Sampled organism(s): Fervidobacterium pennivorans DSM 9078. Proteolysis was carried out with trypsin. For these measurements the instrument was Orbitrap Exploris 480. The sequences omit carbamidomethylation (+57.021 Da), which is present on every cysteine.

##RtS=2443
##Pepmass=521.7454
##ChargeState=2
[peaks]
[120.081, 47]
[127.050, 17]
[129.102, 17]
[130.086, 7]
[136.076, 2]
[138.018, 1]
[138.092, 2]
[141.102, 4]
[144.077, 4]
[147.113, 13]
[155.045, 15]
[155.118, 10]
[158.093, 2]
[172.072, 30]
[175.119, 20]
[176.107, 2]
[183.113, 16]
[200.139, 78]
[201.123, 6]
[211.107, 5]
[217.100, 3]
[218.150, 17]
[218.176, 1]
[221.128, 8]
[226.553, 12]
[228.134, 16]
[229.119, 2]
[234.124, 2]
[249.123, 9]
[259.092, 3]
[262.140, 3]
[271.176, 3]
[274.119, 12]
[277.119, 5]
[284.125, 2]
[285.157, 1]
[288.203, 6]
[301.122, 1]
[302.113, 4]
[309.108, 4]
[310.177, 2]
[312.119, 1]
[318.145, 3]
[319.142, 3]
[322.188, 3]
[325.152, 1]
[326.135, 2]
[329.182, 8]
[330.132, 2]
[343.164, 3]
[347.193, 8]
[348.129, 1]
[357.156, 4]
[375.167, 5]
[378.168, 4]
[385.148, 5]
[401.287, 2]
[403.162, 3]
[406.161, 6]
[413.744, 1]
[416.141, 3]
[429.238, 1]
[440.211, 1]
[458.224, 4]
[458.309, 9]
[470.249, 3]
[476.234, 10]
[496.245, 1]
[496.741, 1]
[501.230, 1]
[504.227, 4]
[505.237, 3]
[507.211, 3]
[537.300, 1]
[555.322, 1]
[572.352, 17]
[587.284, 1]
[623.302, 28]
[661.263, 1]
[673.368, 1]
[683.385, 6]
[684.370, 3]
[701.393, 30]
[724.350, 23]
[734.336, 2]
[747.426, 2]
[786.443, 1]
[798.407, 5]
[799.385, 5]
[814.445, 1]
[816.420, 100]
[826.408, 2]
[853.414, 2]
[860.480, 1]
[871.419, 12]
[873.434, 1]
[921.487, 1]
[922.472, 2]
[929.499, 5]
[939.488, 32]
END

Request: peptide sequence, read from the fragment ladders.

The precursor's neutral mass is 1041.476 Da, given m/z 521.7454 and charge 2+.

We read the y series from the C-terminus, starting from water plus a proton (19.018):
y1 147.113: +128.095 = K
y2 218.150: +71.037 = A
y3 347.193: +129.043 = E
y4 476.234: +129.041 = E
y5 623.302: +147.068 = F
y6 724.350: +101.048 = T
y7 871.419: +147.069 = F
End of the y ladder to MH+: 171.06 = possibly G + N

b ladder, read from the N-terminal end, beginning with a proton (1.007):
b2 172.072: +171.065 = possibly G + N
b3 319.142: +147.070 = F

So far the sequence reads [171.065 Da]FTFEEAK, with masses in place of the unread parts.

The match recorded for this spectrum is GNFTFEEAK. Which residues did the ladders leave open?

171.065 = GN (calculated 171.064)
Calculated mass 1041.477 Da; observed 1041.476 Da.

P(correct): 99%
Peak labels: 200.139 (y2-18), 120.081 (immonium F), 172.072 (b2), 623.302 (y5), 724.350 (y6), 129.102 (y1-18), 218.150 (y2), 155.045 (b2-17), 147.113 (y1), 871.419 (y7), 476.234 (y4), 329.182 (y3-18), 347.193 (y3), 130.086 (y1-17), 201.123 (y2-17), 406.161 (int(FEE)), 302.113 (b3-17), 458.224 (y4-18), 378.168 (int(TFE)), 144.077 (a2), 507.211 (int(TFEE)), 403.162 (b4-17), 319.142 (b3), 330.132 (int(EEA)), 853.414 (y7-18), 312.119 (int(EEA-18))
Probably co-isolated: NLDENGIIR (2+, m/z 522.28): 175.119 (y1), 228.134 (b2), 288.203 (y2), 401.287 (y3), 458.309 (y4), 572.352 (y5), 701.393 (y6), 816.420 (y7), 929.499 (y8)